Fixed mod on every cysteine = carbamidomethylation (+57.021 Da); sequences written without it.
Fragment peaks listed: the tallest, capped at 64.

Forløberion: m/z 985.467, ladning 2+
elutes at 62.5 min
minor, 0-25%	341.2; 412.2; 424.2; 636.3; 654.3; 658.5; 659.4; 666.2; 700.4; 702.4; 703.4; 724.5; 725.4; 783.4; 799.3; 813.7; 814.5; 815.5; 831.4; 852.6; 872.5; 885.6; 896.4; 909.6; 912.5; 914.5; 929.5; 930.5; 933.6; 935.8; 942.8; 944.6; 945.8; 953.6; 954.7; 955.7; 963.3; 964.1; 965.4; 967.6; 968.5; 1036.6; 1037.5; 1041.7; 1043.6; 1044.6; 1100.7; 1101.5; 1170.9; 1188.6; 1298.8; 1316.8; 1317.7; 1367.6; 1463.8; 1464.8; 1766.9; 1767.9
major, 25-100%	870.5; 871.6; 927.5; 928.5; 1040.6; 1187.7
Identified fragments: y3 341.2, y4 412.2, b5-18 636.3, b5 654.3, y6 658.5, y6+i 659.4, b6 783.4, y14^2 813.7, y8-18 852.6, y8 870.5, y9-18 909.6, b7-18 912.5, y9 927.5, y9+i 928.5, b7 930.5, y10 1040.6, y10+i 1041.7, b8 1043.6, b8+i 1044.6, b9 1100.7, b9+i 1101.5, y11 1187.7, y11+i 1188.6, y12-18 1298.8, y12 1316.8, y12+i 1317.7, y13 1463.8, y13+i 1464.8, b15 1766.9, b15+i 1767.9
Putative peptide: VEDYFEFLGPDFVAHGK (99%)
PTMs: none; Molecular formula: C94H128N20O27; Explained intensity: 69%; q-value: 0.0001; From protein: Letm1 RBD domain-containing protein (Tb10.70.7760, Q38CI8); Protein positions: 292-308; Taxon: Trypanosoma brucei; Order not shown by the fragments: V1-D3, P10-D11, F12-V13, G16-K17

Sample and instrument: This one is from Trypanosoma brucei brucei TREU927. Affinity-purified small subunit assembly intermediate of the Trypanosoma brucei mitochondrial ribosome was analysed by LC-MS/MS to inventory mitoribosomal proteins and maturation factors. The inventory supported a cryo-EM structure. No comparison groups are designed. Recorded for this sample: strain: TREU927; material: affinity-purified mitoribosomal small subunit assembly intermediate. The proteins underwent trypsin digestion. The experiment used LTQ Orbitrap Elite as its mass spectrometer. Low-resolution MS/MS; allow 0.5 m/z on fragment masses.